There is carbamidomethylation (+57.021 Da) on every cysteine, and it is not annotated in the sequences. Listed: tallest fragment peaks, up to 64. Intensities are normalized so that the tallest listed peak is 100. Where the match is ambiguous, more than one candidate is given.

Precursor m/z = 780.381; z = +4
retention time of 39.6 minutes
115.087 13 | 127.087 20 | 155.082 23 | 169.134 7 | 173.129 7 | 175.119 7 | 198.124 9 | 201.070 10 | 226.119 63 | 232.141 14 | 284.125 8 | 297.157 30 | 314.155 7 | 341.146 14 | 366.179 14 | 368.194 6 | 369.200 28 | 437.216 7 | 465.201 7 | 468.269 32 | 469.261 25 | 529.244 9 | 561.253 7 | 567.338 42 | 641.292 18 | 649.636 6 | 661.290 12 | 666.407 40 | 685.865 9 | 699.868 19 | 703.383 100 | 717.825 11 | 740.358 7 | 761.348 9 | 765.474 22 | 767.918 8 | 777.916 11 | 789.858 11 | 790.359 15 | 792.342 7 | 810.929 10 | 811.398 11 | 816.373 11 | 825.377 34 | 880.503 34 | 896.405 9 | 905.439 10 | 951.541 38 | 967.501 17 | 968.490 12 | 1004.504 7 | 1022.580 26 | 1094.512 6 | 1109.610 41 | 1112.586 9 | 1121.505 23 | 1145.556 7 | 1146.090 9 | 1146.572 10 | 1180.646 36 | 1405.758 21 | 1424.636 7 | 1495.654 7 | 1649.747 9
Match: PADSGWM(+15.99)PQAAPCLSGAPQASAADVVVVHGR, 90%
Monoisotopic mass: 3117.4760 Da; Cleavages seen: 15 of 30; Organism: Homo sapiens
Explained peaks:
115.087 13 [?] | 127.087 20 [?] | 155.082 23 [?] | 169.134 7 [?] | 173.129 7 [?] | 175.119 7 [y(1)] | 198.124 9 [internal-PQ-CO] | 201.070 10 [?] | 226.119 63 [internal-PQ] | 232.141 14 [y(2)] | 284.125 8 [b(3)] | 297.157 30 [internal-PQA] | 314.155 7 [?] | 341.146 14 [?] | 366.179 14 [?] | 368.194 6 [internal-PQAA] | 369.200 28 [y(3)] | 437.216 7 [?] | 465.201 7 [?] | 468.269 32 [y(4)] | 469.261 25 [y(14)³⁺] | 529.244 9 [?] | 561.253 7 [?] | 567.338 42 [y(5)] | 641.292 18 [?] | 649.636 6 [?] | 661.290 12 [?] | 666.407 40 [y(6)] | 685.865 9 [?] | 699.868 19 [?] | 703.383 100 [y(14)²⁺] | 717.825 11 [?] | 740.358 7 [?] | 761.348 9 [?] | 765.474 22 [y(7)] | 767.918 8 [?] | 777.916 11 [?] | 789.858 11 [?] | 790.359 15 [?] | 792.342 7 [?] | 810.929 10 [y(17)²⁺] | 811.398 11 [?] | 816.373 11 [?] | 825.377 34 [?] | 880.503 34 [y(8)] | 896.405 9 [?] | 905.439 10 [?] | 951.541 38 [y(9)] | 967.501 17 [?] | 968.490 12 [?] | 1004.504 7 [?] | 1022.580 26 [y(10)] | 1094.512 6 [?] | 1109.610 41 [y(11)] | 1112.586 9 [?] | 1121.505 23 [?] | 1145.556 7 [?] | 1146.090 9 [?] | 1146.572 10 [?] | 1180.646 36 [y(12)] | 1405.758 21 [y(14)] | 1424.636 7 [?] | 1495.654 7 [?] | 1649.747 9 [b(17)-CH4SO]

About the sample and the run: The sample was prepared from Homo sapiens. Dissociation method: HCD.